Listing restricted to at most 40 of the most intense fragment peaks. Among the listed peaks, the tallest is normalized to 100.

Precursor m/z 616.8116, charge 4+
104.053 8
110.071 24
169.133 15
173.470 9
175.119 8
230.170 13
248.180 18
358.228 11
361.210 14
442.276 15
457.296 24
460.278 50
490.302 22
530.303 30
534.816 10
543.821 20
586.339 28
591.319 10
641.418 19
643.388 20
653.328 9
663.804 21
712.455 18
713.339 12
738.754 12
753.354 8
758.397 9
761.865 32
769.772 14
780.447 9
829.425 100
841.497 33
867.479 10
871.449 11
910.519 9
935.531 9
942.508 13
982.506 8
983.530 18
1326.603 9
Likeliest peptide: [TMT6plex]-QVEQDLPVDNDDSHIANIGR
Chance of being right: 0.99
Competing matches: nothing close
Precursor error: -0.8 ppm | Bonds covered: 13 of 19 | Organism: Chaetomium thermophilum | Measured neutral mass: 2463.217 Da | Order not shown by the fragments: Q4-D5, D9-D11, A16-G19
Fragment ions: 110.071 is imm(H) | 175.119 is y1 | 230.170 is tag ion | 358.228 is b1 | 457.296 is b2 | 530.303 is y5 | 586.339 is b3 | 643.388 is y6 | 663.804 is y12^2 | 713.339 is y13^2 | 753.354 is y14-NH3^2 | 761.865 is y14^2 | 780.447 is y7 | 829.425 is b5 | 867.479 is y8 | 942.508 is b6 | 982.506 is y9 | 1326.603 is y12

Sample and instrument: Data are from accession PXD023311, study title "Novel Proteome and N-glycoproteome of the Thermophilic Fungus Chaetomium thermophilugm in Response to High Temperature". Taxon: Thermochaetoides thermophila. Conditions of this sample: strain: CGMCC 3.17990; material: mycelium; medium: CCM medium; time: 3 days growth; temperature: 30, 50 and 55 °C mixed in one TMT set; fraction: 1. The enzyme used for digestion was trypsin. The mass spectrometer used was Q Exactive Plus, with HCD as the fragmentation method.